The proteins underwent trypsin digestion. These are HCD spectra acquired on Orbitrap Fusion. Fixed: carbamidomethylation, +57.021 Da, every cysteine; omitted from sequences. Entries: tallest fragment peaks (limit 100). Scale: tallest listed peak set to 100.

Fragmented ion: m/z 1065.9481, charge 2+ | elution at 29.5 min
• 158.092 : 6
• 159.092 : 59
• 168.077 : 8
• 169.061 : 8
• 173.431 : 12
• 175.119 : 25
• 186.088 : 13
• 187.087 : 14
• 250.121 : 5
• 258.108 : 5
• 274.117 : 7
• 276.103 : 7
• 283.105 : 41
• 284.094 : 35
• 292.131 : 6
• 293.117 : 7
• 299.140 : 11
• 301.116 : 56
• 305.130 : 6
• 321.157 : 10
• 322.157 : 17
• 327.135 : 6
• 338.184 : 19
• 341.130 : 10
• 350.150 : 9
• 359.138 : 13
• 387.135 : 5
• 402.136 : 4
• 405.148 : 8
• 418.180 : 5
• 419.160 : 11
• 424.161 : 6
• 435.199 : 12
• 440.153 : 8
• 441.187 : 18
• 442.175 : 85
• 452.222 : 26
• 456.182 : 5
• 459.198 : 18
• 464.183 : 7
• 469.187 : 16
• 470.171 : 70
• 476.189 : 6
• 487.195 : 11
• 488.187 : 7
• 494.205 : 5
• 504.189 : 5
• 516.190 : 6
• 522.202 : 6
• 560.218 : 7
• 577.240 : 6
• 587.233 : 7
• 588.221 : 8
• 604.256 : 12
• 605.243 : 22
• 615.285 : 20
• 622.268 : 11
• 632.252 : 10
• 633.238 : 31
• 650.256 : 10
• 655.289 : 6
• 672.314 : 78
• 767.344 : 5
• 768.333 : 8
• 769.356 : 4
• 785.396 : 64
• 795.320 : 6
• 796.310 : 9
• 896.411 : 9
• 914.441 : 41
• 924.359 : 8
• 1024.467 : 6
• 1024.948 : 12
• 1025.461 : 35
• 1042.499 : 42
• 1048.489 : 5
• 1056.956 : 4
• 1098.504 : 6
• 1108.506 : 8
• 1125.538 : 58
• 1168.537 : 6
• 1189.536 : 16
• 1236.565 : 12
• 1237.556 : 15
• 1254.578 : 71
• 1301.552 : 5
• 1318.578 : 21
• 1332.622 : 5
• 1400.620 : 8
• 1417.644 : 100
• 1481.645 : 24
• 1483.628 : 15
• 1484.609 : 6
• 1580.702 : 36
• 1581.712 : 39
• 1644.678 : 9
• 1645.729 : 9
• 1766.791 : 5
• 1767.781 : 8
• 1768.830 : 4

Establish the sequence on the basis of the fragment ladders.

The precursor at m/z 1065.9481 with charge 2+ has a neutral mass of 2129.882 Da.

Here is the y series, read from the C-terminus and starting from water plus a proton (19.018):
y1 175.119: +156.101 = R
y2 338.184: +163.065 = Y
y3 452.222: +114.038 = N
y4 615.285: +163.063 = Y
y5 672.314: +57.029 = G
y6 785.396: +113.082 = L/I
y7 914.441: +129.045 = E
y8 1042.499: +128.058 = Q
y9 1189.536: +147.037 = M(+15.99)
y10 1318.578: +129.042 = E
y11 1481.645: +163.067 = Y
Going from the last y ion to the whole peptide (MH+): 649.24 = an open gap

b ions, from the N-terminus, starting at a proton (1.007):
b2 186.088: +185.081 = a gap that fits A + N, or G + Q (order open)
b3 301.116: +115.028 = D
b4 487.195: +186.079 = W
b5 650.256: +163.061 = Y

Result: <gap 185.081>DWYYEM[Oxidation]QELGYNYR, incomplete where a mass is shown. Mass does not tell L from I, so L stands for either.

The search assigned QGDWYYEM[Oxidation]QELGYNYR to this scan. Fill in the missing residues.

The gap of 185.081 is QG, calculated 185.080.
Whole peptide: calculated 2129.879 Da, measured 2129.882.

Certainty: very strong
Labelled peaks:
ion	m/z
a(2)	158.09
W immonium	159.09
b(2)-H2O	168.08
b(2)-NH3	169.06
y(1)	175.12
b(2)	186.09
internal QE	258.11
internal M[Oxidation]Q	276.10
b(3)-H2O	283.11
internal YY-CO	299.14
b(3)	301.12
y(2)-NH3	321.16
internal WY-CO	322.16
internal YY	327.14
y(2)	338.18
internal WY	350.15
internal GDW	359.14
internal EM[Oxidation]Q-H2O	387.14
internal EM[Oxidation]Q	405.15
y(3)-NH3	435.20
internal YEM[Oxidation]	440.15
y(3)	452.22
internal YYE	456.18
a(4)	459.20
b(4)-H2O	469.19
b(4)-NH3	470.17
b(4)	487.20
internal GDWY	522.20
y(4)	615.29
a(5)	622.27
b(5)-H2O	632.25
b(5)-NH3	633.24
b(5)	650.26
y(5)-NH3	655.29
y(5)	672.31
y(6)	785.40
b(6)-H2O	795.32
y(7)	914.44
b(7)-H2O	924.36
y(8)-NH3	1025.46
y(8)	1042.50
prec-H2O²⁺	1056.96
y(9)-CH4SO	1125.54
y(9)	1189.54
y(10)-CH4SO	1254.58
y(10)-NH3	1301.55
y(10)	1318.58
y(11)-CH4SO	1417.64
y(11)	1481.65
y(12)-CH4SO	1580.70
y(12)-CH4SO iso1	1581.71
y(13)-CH4SO	1766.79
y(13)-CH4SO iso1	1767.78